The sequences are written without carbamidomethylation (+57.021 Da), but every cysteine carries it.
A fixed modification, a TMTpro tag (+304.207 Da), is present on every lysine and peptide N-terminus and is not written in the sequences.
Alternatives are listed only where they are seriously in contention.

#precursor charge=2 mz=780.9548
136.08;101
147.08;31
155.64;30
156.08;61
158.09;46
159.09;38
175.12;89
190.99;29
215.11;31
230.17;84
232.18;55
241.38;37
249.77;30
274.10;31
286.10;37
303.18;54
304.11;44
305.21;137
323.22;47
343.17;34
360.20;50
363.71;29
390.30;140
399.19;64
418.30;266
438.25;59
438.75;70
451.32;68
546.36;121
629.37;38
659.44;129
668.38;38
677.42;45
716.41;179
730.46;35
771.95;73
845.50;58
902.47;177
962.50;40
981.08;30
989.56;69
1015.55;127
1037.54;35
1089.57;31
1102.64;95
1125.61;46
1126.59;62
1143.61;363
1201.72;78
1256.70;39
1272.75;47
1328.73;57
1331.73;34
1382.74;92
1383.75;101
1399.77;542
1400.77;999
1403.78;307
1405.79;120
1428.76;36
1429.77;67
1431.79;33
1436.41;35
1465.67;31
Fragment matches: {"y1-17": 158.09, "y1": 175.12, "y2-17": 215.11, "int GES": 274.10, "cleaved tag": 305.21, "y4-17": 343.17, "y4": 360.20, "a1": 390.30, "b1": 418.30, "b2": 546.36, "y7": 629.37, "b3": 659.44, "y8": 716.41, "precursor-18^2": 771.95, "b5": 845.50, "y10": 902.47, "b7": 989.56, "y11": 1015.55, "b8": 1102.64, "y12-18": 1125.61, "y12-17": 1126.59, "y12": 1143.61, "b9": 1201.72, "b10": 1272.75}
Proposed sequence: IQLGESGLVAGGR
Match confidence: 99%
Chemical formula: C61[13C]7H118N18[15N]2O21
Precursor mass error: -0.4 ppm
Explained intensity: 40%
Backbone bonds with an ion: 10 of 12
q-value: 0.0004
Species: Mus musculus
Specificity: one end was not made by the enzyme
Residues the ladder does not order: G4-E5

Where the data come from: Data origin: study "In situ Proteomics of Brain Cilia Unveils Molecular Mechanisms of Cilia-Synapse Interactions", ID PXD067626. Species of origin: Mus musculus. Sample conditions: extract: streptavidin-enriched biotinylated proteins; fraction: fraction 7. The digesting enzyme was trypsin. Fragment ions were generated by HCD.